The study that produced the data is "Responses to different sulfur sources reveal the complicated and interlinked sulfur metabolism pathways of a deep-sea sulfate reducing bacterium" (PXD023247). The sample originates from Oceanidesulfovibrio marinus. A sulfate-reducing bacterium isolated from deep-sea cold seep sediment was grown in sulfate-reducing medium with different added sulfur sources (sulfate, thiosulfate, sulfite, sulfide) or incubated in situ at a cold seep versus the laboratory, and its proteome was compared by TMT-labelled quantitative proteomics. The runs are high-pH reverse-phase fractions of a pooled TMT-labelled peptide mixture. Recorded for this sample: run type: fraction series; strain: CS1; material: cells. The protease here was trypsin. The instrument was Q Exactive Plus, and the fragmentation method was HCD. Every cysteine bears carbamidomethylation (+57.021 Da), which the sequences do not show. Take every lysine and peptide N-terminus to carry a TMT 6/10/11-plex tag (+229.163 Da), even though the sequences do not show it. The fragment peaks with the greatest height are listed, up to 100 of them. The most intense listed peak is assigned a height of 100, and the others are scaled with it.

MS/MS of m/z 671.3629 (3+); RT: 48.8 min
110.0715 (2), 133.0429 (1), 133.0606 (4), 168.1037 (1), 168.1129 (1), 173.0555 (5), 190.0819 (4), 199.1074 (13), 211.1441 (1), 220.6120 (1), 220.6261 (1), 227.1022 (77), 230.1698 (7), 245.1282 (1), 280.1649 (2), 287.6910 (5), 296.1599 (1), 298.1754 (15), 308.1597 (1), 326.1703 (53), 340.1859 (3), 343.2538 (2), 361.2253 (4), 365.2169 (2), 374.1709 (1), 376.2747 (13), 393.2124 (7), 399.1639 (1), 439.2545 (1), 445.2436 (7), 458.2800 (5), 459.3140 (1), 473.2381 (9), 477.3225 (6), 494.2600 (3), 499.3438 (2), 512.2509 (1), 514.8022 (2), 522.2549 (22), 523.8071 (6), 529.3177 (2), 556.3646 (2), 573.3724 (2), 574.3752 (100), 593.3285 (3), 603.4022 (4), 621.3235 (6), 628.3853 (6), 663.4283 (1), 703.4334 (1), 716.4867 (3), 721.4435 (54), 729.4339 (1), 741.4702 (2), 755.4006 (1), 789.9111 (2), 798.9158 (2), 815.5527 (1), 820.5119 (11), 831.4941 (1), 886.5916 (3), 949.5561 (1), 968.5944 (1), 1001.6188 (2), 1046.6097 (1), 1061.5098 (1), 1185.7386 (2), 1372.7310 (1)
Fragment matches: 133.0606 [y1], 190.0819 [y2], 343.2538 [b1], 499.3438 [b3], 628.3853 [b4], 729.4339 [b5], 1061.5098 [b8], 1372.7310 [b11], 755.4006 [b12 2+], 798.9158 [b13 2+], 173.0555 [y2-NH3], 789.9111 [b13-H2O 2+], 110.0715 [Imm-H], 133.0429 [Imm-C(cam)], 230.1698 [whole tag]
Peptide matches:
* LGVETCDGVVIHSLIGN: strong
PTMs: only the fixed ones
Chemical formula: C84[13C]4H147N22[15N]O28S
Monoisotopic mass: 2011.0611 Da
Precursor mass error: +2.9 ppm
Backbone bonds with an ion: 10 of 16
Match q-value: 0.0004
Organism: Oceanidesulfovibrio marinus
Termini: one end was not made by the enzyme